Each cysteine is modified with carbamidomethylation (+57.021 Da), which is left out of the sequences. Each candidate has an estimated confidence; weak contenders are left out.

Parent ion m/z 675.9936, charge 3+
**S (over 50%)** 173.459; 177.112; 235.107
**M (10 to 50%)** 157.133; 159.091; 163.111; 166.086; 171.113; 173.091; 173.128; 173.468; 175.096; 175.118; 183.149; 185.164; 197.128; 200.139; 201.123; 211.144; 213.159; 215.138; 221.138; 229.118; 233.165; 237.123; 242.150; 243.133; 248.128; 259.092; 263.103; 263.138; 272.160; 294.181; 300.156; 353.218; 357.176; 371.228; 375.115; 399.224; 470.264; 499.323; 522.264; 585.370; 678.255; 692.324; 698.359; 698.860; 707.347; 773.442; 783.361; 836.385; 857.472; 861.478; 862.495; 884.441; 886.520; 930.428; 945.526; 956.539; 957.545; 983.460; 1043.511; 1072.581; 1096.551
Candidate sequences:
- DRDGEPLFLFENAFAER | 90%
PTMs: none | Formula: C91H132N24O29 | Error: -0.1 ppm | Bonds covered: 7 of 16 | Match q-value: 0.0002 | Measured neutral mass: 2024.959 Da | Order not shown by the fragments: D1-L7, N12-A13, F14-E16
Fragment matches: 983.46 [y8]; 175.12 [y1]; 836.39 [y7]; 783.36 [b7]; 930.43 [b8]; 707.35 [y6]; 1043.51 [b9]; 522.26 [y4]; 1096.55 [y9]

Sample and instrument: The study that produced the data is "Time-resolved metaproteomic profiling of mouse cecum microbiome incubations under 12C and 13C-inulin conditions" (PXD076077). The digestion used trypsin. MS2 spectra: HCD, acquired on Orbitrap Fusion.